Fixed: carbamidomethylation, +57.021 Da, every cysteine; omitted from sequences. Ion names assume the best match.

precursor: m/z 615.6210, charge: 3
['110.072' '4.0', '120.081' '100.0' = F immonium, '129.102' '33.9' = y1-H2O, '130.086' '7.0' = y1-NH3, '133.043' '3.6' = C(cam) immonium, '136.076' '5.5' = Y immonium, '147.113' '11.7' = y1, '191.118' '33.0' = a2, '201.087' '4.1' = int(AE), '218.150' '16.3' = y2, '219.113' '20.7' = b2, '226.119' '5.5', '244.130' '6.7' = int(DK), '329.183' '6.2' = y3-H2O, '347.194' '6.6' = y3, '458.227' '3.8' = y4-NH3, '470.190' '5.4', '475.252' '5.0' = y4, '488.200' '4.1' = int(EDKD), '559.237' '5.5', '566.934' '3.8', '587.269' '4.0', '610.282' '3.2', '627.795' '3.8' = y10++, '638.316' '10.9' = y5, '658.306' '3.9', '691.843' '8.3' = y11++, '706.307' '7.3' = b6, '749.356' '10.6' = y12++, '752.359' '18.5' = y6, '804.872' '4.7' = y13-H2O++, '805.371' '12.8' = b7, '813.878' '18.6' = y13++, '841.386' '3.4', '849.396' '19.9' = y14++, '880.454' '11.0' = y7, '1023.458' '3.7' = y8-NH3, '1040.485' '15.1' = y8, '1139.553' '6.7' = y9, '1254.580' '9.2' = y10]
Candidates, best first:
* FAEDKDVCKNYQEAK | 99%
Modifications: only the fixed ones
Molecular formula: C79H121N21O28S
Monoisotopic mass: 1843.8411 Da
Residues whose order the peaks leave open: none

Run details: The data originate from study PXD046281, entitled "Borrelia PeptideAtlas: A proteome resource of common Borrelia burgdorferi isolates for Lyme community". The sample analysed here came from Borreliella burgdorferi. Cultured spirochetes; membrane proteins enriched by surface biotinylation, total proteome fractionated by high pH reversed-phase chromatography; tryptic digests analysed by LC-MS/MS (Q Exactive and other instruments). The sample: run type: fraction series; strain: B31-5A4; extract: total proteome, high pH reversed-phase fractionation; fraction: fraction 13.